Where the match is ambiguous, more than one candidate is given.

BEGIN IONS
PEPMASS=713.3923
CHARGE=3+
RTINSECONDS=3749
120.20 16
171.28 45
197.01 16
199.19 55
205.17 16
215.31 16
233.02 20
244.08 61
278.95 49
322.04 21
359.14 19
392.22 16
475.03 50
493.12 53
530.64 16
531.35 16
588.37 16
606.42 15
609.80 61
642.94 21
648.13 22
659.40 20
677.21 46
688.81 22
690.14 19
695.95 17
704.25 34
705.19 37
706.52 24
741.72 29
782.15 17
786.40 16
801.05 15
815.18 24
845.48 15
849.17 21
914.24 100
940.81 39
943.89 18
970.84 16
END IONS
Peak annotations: {"244.08": "y(5)²⁺", "677.21": "y(15)²⁺", "741.72": "y(16)²⁺ +E", "815.18": "y(17)²⁺ +F", "914.24": "y(19)²⁺ +PT", "609.80": "y(19)³⁺", "970.84": "y(20)²⁺ +L", "199.19": "b(2) +VV", "786.40": "b(7)", "705.19": "b(14)²⁺", "695.95": "b(14)-H2O²⁺", "171.28": "a(2)", "120.20": "imm F"}
Leading candidate: VVLPTFEGGGTHVNVSGAVVAK 90%
Calculated monoisotopic mass: 2137.1532 Da
Precursor mass error: +0.9 ppm
Explained intensity: 45%
Precursor neutral mass: 2137.155 Da
Order not shown by the fragments: P4-T5, G8-N14, V15-G17, A18-K22

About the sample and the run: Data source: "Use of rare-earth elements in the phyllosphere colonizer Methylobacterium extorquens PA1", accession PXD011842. organism=Methylorubrum extorquens PA1. Sample details: strain: PA1; material: bacterial cells; setting: in planta (Arabidopsis thaliana phyllosphere). Enzymatic digestion was performed using trypsin. Acquired on Orbitrap Fusion with HCD. MS2 resolution: low (0.5 m/z tolerance).